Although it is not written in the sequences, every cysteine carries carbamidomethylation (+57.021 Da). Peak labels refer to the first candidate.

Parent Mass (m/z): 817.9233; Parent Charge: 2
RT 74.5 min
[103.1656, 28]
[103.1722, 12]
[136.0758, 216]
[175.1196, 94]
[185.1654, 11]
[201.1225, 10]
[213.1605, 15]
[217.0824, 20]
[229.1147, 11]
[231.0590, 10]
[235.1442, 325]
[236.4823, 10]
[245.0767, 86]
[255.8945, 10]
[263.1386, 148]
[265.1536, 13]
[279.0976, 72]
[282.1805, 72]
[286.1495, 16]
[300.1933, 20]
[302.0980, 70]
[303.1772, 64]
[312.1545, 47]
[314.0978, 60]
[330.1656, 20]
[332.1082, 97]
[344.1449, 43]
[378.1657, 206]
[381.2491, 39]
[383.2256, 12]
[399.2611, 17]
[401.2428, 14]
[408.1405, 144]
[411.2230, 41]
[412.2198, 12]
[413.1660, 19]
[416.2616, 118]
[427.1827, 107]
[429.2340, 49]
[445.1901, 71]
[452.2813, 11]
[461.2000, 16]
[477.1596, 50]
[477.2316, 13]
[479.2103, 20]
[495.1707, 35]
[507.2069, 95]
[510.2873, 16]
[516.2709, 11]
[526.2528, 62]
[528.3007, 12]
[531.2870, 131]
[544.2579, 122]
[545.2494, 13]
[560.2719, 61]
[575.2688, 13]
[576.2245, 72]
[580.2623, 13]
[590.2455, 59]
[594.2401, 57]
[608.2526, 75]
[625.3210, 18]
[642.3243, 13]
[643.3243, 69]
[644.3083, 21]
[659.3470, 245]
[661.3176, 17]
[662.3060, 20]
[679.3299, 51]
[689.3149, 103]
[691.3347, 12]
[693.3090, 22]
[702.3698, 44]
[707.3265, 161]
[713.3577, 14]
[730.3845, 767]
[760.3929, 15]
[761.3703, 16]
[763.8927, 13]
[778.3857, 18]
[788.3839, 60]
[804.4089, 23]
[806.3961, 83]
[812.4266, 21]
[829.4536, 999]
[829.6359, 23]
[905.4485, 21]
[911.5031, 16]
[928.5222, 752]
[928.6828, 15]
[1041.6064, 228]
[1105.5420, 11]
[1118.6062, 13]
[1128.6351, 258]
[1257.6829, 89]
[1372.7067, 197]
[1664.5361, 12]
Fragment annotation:
y1	175.1196
y2	303.1772
y3	416.2616
y4	531.2870
y5	659.3470
y6	730.3845
y7	829.4536
y8	928.5222
y9	1041.6064
y10	1128.6351
y11	1257.6829
y12	1372.7067
b2	263.1386
b3	378.1657
b4	507.2069
b5	594.2401
b6	707.3265
b7	806.3961
y2-NH3	286.1495
y5-NH3	642.3243
y6-NH3	713.3577
y7-NH3	812.4266
y8-NH3	911.5031
b5-H2O	576.2245
b6-H2O	689.3149
b7-H2O	788.3839
a2	235.1442
a4	479.2103
a6	679.3299
int LV-CO	185.1654
int SL	201.1225
int LV	213.1605
int ES	217.0824
int DE	245.0767
int YD	279.0976
int SLV-H2O	282.1805
int SLV	300.1933
int ESL-H2O	312.1545
int DES-H2O	314.0978
int ESL	330.1656
int DES	332.1082
int SLVV	399.2611
int YDE	408.1405
int ESLV	429.2340
int DESL	445.1901
int YDES	495.1707
immonium Y	136.0758
Candidate peptides:
1. VYDESLVVAQDLQR 99%
Calculated monoisotopic mass: 1633.8312 Da
Precursor mass error: +0.5 ppm
Intensity explained: 82%

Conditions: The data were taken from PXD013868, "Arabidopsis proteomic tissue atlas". Biological source: Arabidopsis thaliana. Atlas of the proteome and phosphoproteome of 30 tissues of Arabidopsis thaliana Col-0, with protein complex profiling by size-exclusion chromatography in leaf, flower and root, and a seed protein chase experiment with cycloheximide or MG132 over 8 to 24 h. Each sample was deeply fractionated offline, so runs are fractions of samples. The sample: strain: Columbia-0; genotype: wild type. Protease for the digest: trypsin. Instrument: Q Exactive HF, HCD.